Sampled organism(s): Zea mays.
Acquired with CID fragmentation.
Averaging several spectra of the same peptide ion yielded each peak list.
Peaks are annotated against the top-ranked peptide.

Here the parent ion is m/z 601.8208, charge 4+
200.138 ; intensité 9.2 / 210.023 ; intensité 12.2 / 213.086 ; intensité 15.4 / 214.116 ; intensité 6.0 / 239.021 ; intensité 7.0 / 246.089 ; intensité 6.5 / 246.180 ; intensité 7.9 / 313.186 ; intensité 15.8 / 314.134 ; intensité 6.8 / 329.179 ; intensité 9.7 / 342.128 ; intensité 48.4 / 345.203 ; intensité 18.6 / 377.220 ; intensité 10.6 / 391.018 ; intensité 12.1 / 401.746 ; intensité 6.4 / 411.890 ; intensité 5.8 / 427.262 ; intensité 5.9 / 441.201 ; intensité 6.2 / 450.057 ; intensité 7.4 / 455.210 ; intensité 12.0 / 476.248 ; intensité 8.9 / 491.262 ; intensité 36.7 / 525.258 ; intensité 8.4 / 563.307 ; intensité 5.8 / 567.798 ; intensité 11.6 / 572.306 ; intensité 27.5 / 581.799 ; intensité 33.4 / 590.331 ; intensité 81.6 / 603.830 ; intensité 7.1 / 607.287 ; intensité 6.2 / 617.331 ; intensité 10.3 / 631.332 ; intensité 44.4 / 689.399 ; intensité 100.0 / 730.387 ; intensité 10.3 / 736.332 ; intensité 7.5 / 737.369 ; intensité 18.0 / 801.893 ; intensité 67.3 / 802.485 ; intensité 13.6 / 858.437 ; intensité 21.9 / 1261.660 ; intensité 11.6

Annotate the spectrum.
200.138: b2, 213.086: int. PD, 214.116: int. VN, 246.089: int. NM, 246.180: y2, 313.186: int. VVN, 329.179: b3, 342.128: int. PDE, 345.203: y6(2+), 377.220: y3, 401.746: y7(2+), 427.262: int. KGQL, 441.201: int. VPDE, 455.210: int. PDEI, 476.248: b4, 491.262: y4, 525.258: b9(2+), 563.307: y10-18(2+), 572.306: y10(2+), 581.799: b10(2+), 590.331: y5, 607.287: b5, 631.332: b11(2+), 689.399: y6, 736.332: b6, 737.369: b13(2+), 801.893: b14(2+), 802.485: y7, 858.437: b15(2+), 1261.660: b11

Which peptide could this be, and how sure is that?
AKEFMEKGQLVPDEIVVNMVK
Probability correct: 99%

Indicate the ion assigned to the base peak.
Identity of m/z 689.399: y6 - the last 6 residues (VVNMVK), charge 1+.